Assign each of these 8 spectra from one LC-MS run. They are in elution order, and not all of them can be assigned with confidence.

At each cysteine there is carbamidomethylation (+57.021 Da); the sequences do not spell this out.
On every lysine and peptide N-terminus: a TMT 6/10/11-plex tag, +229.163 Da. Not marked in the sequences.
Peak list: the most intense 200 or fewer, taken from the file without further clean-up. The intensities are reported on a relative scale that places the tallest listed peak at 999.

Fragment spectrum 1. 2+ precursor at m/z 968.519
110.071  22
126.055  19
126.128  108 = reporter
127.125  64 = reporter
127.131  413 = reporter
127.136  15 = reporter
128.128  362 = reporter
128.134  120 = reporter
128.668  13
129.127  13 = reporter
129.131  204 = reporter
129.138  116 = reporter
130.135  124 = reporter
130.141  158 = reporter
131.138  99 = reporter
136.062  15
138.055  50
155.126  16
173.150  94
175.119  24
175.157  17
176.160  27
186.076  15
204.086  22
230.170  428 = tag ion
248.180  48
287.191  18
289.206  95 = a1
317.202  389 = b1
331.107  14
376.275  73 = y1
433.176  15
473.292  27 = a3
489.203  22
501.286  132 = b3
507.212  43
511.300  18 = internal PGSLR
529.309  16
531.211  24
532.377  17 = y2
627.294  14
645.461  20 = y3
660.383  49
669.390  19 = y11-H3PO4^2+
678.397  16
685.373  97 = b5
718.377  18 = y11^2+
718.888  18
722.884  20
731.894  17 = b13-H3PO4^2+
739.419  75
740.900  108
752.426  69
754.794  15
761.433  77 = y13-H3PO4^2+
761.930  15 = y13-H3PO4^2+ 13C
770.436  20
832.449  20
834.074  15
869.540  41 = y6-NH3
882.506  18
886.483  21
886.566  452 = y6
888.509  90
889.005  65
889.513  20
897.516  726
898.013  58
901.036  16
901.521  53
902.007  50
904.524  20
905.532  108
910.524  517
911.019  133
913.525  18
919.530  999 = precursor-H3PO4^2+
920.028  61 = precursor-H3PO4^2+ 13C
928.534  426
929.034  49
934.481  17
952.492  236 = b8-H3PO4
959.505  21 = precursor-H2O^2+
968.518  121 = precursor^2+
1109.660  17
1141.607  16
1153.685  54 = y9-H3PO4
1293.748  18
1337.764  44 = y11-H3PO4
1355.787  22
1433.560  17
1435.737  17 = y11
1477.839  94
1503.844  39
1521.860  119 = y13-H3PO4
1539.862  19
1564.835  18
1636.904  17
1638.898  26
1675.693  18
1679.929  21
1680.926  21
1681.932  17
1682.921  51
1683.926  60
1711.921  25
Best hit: SPSPSPTS(ph)PGSLRK (good); SPSPSPT(ph)SPGSLRK (speculative)
Too few site-determining ions to place the modification firmly.
Observed mass: 1935.023 Da

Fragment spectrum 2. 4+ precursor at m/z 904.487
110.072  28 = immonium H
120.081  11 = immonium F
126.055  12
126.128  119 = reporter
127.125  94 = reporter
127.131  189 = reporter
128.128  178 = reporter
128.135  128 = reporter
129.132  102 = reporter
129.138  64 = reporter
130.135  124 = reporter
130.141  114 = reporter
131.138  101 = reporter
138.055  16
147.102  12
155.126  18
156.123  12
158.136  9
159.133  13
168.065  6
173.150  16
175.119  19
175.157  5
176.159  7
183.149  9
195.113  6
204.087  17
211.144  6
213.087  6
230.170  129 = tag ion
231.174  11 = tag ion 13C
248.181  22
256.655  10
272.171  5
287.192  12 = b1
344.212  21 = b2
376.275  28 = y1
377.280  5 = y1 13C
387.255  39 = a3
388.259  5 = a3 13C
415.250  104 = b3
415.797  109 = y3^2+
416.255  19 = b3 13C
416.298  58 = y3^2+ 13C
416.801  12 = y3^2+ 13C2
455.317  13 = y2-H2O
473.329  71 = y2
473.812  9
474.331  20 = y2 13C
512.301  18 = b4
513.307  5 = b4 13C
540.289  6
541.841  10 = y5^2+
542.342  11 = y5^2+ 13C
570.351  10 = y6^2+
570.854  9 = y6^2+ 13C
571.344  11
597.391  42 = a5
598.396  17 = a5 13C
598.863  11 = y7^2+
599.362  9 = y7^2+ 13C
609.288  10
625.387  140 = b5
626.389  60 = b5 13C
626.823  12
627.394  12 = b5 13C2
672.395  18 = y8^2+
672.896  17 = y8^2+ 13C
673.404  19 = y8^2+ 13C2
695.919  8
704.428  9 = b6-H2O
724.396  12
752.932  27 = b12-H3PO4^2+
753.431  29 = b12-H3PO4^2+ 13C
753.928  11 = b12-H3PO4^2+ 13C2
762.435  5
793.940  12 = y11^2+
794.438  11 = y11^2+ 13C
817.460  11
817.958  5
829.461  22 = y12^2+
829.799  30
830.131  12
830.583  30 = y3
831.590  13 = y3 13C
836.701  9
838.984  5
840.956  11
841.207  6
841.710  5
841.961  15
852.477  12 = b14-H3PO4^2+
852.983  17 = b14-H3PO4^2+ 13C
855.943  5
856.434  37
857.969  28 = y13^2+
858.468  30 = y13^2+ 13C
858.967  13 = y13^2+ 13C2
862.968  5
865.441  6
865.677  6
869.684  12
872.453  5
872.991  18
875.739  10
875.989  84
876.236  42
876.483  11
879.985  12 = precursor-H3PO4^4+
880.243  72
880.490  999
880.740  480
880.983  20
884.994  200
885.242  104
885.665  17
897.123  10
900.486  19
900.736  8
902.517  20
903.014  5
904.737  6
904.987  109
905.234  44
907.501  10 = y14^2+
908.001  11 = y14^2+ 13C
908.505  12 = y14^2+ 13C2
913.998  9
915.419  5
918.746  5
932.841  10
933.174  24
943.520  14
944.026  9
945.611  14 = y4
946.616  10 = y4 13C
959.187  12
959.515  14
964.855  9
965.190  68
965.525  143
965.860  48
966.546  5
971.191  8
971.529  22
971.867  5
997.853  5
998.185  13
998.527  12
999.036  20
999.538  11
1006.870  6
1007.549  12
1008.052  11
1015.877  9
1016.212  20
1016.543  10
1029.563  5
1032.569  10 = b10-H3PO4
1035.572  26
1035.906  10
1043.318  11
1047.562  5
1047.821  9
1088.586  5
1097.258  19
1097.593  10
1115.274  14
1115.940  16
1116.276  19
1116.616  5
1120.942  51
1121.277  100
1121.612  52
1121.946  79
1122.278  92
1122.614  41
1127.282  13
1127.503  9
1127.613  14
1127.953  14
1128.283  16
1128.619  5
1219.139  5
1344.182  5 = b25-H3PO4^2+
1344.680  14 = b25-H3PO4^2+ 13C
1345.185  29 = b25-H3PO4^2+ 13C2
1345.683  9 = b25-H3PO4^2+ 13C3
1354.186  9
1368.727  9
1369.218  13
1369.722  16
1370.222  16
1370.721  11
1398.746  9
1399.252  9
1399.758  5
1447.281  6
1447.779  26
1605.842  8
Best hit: GGAPLPPS(ph)GSKDQAVGAGGEFGGHDKPK (tentative); GGAPLPPSGS(ph)KDQAVGAGGEFGGHDKPK (tentative)
Too few site-determining ions to place the modification firmly.
Observed mass: 3613.919 Da

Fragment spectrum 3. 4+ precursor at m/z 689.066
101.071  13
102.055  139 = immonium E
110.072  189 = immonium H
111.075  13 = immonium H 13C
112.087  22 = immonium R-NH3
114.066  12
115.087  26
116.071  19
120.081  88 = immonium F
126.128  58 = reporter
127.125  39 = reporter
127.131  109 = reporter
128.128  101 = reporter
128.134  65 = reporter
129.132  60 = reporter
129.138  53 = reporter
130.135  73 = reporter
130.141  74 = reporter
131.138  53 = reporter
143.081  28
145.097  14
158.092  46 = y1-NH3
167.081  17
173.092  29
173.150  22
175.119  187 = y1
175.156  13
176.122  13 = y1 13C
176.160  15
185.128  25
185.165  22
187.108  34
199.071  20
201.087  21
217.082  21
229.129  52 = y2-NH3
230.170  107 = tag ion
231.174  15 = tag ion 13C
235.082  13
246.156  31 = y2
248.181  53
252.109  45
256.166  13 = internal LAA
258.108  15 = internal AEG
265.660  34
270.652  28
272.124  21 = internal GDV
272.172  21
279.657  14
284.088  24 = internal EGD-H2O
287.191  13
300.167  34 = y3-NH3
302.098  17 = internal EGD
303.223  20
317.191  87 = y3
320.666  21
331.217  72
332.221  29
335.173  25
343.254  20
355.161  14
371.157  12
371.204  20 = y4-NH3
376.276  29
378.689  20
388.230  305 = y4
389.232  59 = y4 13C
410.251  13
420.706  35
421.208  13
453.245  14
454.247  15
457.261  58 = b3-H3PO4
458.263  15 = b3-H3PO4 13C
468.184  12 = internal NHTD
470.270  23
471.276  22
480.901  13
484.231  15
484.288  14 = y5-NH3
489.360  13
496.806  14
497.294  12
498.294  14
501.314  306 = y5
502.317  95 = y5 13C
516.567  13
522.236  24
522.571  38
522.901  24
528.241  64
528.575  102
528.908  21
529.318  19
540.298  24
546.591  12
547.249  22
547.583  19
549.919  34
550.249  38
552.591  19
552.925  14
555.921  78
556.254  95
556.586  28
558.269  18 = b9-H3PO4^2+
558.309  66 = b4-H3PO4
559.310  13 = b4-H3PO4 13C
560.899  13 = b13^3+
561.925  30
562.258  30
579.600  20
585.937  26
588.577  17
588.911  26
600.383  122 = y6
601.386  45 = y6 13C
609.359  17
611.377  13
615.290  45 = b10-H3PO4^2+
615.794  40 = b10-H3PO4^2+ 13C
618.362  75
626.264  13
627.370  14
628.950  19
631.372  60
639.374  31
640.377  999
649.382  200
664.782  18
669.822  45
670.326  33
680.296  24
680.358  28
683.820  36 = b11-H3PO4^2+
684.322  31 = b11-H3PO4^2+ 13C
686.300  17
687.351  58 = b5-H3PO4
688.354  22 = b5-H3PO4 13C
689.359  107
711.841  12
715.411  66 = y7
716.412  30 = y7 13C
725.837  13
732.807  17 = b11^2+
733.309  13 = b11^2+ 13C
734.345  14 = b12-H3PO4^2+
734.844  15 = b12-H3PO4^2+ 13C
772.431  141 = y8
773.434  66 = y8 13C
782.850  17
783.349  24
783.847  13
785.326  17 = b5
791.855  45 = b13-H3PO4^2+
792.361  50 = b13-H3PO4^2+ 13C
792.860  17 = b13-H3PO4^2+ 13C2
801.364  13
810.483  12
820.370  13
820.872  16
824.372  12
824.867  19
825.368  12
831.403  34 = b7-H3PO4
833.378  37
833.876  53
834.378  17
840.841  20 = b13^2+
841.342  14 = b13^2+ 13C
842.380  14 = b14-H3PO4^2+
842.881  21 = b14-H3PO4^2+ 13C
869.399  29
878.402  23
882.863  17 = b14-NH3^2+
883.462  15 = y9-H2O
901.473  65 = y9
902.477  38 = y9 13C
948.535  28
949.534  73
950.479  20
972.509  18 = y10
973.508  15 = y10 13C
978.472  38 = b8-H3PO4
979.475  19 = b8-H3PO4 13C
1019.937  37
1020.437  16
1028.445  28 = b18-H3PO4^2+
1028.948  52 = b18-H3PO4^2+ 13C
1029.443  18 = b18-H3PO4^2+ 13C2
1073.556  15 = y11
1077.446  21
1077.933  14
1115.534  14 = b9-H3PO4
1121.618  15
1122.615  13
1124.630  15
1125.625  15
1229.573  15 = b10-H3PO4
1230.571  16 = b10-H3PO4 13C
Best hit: SAS(ph)TESGFHNHTDTAEGDVLAAAR (speculative); SAST(ph)ESGFHNHTDTAEGDVLAAAR (speculative); S(ph)ASTESGFHNHTDTAEGDVLAAAR (speculative)
Too few site-determining ions to place the modification firmly.
Observed mass: 2752.235 Da

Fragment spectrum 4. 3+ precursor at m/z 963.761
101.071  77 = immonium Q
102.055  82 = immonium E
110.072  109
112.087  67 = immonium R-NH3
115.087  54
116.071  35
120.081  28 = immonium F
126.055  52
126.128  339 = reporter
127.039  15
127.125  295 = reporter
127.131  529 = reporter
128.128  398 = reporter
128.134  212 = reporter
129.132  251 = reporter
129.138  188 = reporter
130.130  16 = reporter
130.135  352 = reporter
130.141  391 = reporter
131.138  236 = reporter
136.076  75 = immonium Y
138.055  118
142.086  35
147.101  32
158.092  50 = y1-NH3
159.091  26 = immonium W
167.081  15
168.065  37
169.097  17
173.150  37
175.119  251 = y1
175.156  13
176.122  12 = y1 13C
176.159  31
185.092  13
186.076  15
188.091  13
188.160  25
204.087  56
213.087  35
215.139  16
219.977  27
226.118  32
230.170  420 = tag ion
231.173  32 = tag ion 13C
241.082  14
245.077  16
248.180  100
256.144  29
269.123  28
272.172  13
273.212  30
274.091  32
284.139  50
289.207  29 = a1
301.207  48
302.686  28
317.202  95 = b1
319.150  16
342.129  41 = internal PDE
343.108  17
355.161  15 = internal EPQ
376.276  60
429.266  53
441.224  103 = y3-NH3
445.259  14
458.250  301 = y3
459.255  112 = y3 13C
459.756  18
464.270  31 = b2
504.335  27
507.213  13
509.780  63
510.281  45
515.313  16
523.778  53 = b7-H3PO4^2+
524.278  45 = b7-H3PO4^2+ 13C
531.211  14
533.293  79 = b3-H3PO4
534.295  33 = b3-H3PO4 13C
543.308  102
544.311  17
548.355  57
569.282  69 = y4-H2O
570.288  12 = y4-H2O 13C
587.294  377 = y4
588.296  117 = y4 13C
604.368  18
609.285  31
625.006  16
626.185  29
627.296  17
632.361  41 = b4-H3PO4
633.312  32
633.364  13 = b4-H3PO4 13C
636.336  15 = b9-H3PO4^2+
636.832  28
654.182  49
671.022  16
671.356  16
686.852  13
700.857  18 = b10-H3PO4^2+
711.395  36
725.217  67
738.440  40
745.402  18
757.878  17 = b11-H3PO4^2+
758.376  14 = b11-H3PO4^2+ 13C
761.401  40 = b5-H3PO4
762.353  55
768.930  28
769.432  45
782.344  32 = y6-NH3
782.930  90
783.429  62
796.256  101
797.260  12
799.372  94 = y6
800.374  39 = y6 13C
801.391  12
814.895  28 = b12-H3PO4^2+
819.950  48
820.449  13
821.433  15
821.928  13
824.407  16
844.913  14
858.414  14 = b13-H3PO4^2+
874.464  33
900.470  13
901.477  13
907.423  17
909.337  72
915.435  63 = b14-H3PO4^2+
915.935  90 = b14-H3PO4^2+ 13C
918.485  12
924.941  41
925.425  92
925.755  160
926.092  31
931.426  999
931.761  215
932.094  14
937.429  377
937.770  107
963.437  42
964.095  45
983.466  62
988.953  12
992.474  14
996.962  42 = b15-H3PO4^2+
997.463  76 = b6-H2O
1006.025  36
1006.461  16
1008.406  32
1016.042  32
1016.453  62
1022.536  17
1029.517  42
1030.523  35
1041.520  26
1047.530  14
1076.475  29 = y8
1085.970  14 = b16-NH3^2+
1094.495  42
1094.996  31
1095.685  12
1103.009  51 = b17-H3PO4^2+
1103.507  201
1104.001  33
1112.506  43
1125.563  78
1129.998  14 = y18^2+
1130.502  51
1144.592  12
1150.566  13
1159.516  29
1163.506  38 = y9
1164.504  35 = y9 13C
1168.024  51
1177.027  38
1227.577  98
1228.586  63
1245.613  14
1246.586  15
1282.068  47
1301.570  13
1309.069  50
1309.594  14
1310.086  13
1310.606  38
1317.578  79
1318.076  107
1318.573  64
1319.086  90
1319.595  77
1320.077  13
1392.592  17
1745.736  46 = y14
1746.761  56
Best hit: SFS(ph)VEREPQENNSNYPDEPWR (firm)
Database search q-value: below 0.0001; Observed mass: 2888.261 Da

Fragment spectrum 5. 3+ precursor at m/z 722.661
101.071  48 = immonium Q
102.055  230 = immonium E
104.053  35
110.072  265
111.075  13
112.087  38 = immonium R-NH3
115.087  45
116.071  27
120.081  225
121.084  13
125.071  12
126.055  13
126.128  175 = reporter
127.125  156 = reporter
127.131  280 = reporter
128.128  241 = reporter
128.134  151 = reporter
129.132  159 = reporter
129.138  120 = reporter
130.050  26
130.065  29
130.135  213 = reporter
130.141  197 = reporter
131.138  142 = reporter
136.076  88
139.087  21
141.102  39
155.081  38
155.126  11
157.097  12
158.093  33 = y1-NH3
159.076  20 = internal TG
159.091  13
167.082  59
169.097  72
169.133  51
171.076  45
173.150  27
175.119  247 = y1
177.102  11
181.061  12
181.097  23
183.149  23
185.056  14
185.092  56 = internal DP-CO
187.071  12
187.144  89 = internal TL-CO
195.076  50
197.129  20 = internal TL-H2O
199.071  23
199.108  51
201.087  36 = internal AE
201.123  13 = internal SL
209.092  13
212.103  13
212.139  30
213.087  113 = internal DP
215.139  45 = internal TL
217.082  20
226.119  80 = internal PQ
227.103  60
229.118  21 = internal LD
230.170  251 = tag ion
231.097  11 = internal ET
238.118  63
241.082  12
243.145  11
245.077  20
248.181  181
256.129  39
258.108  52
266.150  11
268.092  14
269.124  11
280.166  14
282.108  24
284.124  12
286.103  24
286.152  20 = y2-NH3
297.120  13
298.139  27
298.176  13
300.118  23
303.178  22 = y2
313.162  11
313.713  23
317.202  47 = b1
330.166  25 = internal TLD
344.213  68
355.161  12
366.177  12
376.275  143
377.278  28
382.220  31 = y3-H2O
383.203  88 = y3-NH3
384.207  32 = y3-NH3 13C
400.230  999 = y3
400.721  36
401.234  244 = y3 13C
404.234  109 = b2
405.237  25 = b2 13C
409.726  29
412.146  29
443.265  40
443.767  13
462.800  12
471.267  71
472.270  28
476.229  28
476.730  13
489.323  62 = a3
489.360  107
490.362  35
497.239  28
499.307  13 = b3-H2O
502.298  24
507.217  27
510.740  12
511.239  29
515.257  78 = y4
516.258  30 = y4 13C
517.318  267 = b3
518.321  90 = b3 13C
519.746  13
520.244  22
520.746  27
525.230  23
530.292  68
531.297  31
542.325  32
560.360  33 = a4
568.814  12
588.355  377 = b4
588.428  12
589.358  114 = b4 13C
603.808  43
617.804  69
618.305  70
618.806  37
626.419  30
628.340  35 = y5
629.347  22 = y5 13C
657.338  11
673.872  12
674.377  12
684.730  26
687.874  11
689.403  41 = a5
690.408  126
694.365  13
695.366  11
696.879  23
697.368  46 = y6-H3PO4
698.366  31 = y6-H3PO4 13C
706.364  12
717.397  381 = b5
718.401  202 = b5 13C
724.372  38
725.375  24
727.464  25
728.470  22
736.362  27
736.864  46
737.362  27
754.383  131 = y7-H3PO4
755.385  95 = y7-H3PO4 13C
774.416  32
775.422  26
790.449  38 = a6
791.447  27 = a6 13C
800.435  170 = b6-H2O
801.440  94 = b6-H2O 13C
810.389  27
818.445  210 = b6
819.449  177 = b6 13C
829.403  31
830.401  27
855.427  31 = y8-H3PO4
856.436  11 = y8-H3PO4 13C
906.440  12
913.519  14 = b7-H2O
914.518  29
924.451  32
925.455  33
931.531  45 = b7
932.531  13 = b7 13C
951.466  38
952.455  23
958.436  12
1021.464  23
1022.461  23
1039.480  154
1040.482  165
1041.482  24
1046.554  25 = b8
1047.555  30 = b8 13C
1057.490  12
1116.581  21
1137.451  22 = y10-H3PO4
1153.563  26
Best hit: SSLAETLDS(ph)TGS(ph)LDPQR (good)
Observed mass: 2164.961 Da

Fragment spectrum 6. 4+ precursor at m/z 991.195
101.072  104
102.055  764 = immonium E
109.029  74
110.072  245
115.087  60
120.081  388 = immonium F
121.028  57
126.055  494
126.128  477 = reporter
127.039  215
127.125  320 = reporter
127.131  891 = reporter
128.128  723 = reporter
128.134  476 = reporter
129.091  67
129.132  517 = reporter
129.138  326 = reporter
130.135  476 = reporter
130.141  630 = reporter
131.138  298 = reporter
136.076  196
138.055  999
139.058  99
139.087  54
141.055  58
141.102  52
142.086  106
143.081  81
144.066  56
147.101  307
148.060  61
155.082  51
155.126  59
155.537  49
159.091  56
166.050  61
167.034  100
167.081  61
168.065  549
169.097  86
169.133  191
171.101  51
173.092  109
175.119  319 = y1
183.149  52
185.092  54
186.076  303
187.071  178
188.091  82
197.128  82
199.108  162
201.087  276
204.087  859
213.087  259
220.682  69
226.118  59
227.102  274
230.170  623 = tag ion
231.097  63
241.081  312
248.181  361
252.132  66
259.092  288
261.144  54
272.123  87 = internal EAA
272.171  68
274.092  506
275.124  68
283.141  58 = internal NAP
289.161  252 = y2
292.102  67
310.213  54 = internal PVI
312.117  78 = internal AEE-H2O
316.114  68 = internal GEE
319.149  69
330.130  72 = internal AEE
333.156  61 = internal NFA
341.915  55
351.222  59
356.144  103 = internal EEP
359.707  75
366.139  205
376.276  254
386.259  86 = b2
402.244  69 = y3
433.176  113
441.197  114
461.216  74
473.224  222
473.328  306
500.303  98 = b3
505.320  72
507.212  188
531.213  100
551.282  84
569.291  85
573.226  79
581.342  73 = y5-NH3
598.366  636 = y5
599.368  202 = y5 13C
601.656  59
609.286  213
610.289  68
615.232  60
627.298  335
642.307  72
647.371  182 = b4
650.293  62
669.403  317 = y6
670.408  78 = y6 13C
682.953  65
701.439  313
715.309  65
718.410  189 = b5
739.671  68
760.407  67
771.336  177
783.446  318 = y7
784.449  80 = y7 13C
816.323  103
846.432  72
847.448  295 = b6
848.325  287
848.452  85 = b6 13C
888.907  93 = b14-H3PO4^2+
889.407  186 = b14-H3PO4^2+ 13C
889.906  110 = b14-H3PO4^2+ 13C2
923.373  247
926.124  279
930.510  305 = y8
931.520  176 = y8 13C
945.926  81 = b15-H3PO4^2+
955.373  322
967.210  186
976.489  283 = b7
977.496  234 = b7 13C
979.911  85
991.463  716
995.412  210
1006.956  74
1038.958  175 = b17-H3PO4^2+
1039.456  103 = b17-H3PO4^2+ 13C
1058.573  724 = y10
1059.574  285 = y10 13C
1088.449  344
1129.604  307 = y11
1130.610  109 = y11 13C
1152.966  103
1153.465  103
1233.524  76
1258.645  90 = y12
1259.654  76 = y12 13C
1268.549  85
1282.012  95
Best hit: GVNFAEEPM(ox)RS(ph)DSENGEEEEAAEAGAFNAPVINR (tentative); GVNFAEEPM(ox)RSDS(ph)ENGEEEEAAEAGAFNAPVINR (tentative)
Too few site-determining ions to place the modification firmly.
Observed mass: 3960.751 Da

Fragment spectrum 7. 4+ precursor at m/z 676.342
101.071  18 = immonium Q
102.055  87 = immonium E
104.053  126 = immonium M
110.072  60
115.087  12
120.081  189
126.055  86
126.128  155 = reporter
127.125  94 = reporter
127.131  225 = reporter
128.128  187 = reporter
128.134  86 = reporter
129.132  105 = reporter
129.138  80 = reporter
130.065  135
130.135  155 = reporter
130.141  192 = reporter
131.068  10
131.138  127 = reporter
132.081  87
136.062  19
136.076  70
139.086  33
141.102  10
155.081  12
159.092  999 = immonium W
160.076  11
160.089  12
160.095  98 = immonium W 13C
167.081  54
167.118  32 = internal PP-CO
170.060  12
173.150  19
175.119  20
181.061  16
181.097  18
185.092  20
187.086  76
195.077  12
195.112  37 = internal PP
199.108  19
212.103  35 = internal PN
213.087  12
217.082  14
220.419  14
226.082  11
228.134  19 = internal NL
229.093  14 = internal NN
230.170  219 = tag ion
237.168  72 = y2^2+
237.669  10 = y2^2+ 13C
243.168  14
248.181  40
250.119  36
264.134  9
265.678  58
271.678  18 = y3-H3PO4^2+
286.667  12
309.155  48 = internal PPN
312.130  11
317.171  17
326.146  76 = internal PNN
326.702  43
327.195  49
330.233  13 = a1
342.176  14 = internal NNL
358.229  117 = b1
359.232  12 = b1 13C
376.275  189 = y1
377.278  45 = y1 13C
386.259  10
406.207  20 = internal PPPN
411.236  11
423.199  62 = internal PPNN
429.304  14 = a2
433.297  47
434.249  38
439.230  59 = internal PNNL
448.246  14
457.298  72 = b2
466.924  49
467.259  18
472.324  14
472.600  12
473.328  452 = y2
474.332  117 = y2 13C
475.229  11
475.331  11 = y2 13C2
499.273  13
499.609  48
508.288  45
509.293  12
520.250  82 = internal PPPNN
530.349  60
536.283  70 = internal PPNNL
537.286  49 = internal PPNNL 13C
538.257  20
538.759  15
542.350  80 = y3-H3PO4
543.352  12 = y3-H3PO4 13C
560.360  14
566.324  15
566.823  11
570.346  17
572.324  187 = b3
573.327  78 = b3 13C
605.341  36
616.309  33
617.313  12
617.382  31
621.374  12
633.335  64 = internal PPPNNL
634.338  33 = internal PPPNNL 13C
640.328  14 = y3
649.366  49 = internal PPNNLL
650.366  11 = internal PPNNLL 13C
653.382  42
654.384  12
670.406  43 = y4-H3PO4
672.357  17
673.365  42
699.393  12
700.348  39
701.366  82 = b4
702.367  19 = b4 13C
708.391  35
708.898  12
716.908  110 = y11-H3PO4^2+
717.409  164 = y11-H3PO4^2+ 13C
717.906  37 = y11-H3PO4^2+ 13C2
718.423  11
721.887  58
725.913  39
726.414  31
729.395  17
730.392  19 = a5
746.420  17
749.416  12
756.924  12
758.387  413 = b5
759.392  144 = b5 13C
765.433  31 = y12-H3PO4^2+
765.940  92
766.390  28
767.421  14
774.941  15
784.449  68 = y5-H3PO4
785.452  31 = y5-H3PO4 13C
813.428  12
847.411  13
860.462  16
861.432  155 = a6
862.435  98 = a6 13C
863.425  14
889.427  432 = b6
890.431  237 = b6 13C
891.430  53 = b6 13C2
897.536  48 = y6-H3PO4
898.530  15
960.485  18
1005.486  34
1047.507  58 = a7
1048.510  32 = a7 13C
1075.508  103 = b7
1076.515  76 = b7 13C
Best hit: QVDEGMWPPPNNLLNQS(ph)PK (firm)
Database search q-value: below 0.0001; Observed mass: 2701.339 Da

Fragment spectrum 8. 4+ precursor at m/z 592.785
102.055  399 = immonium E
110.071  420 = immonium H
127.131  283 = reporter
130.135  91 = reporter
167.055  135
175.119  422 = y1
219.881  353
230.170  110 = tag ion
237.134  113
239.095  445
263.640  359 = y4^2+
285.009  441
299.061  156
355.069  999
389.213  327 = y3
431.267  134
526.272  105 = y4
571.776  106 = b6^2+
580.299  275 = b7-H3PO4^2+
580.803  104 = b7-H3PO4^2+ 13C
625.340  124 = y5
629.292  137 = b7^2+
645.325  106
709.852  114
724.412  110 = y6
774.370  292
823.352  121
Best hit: SAKDS(ph)DDEEEVVHVDR (tentative); S(ph)AKDSDDEEEVVHVDR (tentative)
Too few site-determining ions to place the modification firmly.
Observed mass: 2367.111 Da

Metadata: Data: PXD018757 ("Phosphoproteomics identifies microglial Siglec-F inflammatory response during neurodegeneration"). The sample was prepared from Mus musculus. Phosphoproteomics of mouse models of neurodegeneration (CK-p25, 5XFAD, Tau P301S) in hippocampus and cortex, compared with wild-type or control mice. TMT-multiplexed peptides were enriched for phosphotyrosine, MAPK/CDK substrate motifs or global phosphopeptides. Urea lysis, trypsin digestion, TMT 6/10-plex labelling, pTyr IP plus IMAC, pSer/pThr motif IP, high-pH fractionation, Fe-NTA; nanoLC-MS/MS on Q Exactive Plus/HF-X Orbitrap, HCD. Sample details: method: TMT labelled, phosphopeptide enrichment, LC-MS/MS. Protease used: trypsin. Fragmentation was done with HCD.